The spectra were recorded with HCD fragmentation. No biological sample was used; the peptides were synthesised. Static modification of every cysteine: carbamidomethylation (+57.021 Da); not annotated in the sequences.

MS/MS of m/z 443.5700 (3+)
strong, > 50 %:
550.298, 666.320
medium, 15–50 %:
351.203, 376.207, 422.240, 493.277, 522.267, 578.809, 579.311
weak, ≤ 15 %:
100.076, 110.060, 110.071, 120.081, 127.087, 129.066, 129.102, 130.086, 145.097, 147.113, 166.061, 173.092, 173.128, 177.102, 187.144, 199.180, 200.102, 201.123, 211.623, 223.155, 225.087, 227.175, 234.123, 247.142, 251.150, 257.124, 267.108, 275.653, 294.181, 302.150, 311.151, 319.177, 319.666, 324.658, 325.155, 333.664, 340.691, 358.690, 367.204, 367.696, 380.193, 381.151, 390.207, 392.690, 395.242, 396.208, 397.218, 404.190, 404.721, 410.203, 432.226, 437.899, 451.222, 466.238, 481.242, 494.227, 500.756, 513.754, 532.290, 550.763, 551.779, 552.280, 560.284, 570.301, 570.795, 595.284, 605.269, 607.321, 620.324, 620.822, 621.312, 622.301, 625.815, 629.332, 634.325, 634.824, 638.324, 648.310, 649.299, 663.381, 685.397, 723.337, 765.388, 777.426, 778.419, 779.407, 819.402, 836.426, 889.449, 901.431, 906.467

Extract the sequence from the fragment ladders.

Precursor at m/z 443.5700 and 3+, hence neutral mass 1327.688 Da.

y series, read from the C-terminus, beginning at water plus a proton (19.018):
y1 147.113: +128.095 = K
y2 294.181: +147.068 = F
y3 351.203: +57.022 = G
y4 422.240: +71.037 = A
y5 493.277: +71.037 = A
y6 550.298: +57.021 = G
y7 663.381: +113.083 = L/I
y8 777.426: +114.045 = N
y9 906.467: +129.041 = E
The gap from the last y ion to the whole peptide (MH+) is 422.23, which corresponds to an unassigned stretch

b series (read from the N-terminus; start 1.007, a proton):
b2 173.092: +172.085 = tentatively A + T, order unknown
b ion 552.280: +379.188 = an unassigned stretch
b ion 666.320: +114.040 = N
b ion 779.407: +113.087 = L/I
b ion 836.426: +57.019 = G

Joining the ladders at b 173.092 and y 906.467: 250.14 = tentatively H + L/I, order unknown

What the steps support is <gap 172.085><gap 250.14>ENLGAAGFK; they leave the rest open. Any L could be I.

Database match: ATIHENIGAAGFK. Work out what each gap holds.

Gap 172.085 -> AT (172.085)
Gap 250.14 -> IH (250.143)
Calculated mass 1327.688 Da; observed 1327.688 Da.

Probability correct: 99%
Fragment ions:
147.11,y1
294.18,y2
351.20,y3
422.24,y4
211.62,y4^2
493.28,y5
247.14,y5^2
550.30,y6
275.65,y6^2
663.38,y7
777.43,y8
906.47,y9
522.27,y10^2
578.81,y11^2
629.33,y12^2
173.09,b2
552.28,b5
666.32,b6
333.66,b6^2
779.41,b7
390.21,b7^2
836.43,b8
129.10,y1-18
130.09,y1-17
513.75,y10-17^2
570.30,y11-17^2
620.32,y12-18^2
620.82,y12-17^2
648.31,b6-18
649.30,b6-17
324.66,b6-18^2
819.40,b8-17
410.20,b8-17^2
889.45,b9-18
481.24,b10-17^2
145.10,a2
638.32,a6
437.90,precursor-17^3
129.07,int GA
200.10,int GAA
223.16,int IH-28
251.15,int IH
257.12,int GAAG
267.11,int HE
380.19,int IHE
381.15,int HEN
110.07,imm(H)
120.08,imm(F)
579.31,y11^2+i